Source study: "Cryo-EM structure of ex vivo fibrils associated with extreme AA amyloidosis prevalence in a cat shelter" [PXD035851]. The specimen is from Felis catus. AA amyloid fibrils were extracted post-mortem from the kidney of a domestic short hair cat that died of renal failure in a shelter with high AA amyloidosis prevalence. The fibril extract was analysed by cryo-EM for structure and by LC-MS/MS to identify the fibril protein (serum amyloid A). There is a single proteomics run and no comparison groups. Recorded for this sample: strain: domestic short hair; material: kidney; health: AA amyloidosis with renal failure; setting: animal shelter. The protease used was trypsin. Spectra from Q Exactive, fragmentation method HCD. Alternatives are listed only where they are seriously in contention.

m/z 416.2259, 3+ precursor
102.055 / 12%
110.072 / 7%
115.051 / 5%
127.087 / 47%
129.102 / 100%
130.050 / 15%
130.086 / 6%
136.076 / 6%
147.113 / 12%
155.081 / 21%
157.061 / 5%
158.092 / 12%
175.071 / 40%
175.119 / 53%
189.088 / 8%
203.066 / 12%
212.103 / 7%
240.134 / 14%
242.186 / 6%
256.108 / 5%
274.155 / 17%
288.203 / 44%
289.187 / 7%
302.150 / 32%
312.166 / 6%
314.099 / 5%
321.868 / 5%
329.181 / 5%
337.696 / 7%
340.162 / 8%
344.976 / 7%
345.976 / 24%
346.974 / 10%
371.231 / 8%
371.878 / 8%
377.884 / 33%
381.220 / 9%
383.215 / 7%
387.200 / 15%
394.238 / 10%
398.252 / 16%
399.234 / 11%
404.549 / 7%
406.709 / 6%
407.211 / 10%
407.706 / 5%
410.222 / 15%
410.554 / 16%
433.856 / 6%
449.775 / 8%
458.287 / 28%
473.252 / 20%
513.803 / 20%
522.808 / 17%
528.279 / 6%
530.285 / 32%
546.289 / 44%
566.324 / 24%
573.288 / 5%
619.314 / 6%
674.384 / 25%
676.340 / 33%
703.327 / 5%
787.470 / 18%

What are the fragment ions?
102.055 immonium E; 158.092 y1-NH3; 175.071 a2; 175.119 y1; 203.066 b2; 242.186 int. KL; 288.203 y2; 314.099 b3-H2O; 329.181 y5-NH3++; 337.696 y5++; 371.231 int. EKL; 377.884 y9+++; 394.238 y6++; 399.234 y3-H2O; 406.709 b7-H2O++; 410.222 precursor-H2O+++; 410.554 precursor-NH3+++; 449.775 y7-NH3++; 458.287 y7++; 513.803 y8-H2O++; 522.808 y8++; 528.279 y4-H2O; 546.289 y4; 566.324 y9++; 573.288 b5; 674.384 y5; 787.470 y6

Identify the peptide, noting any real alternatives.
DSEKLKEEIR, probability 0.99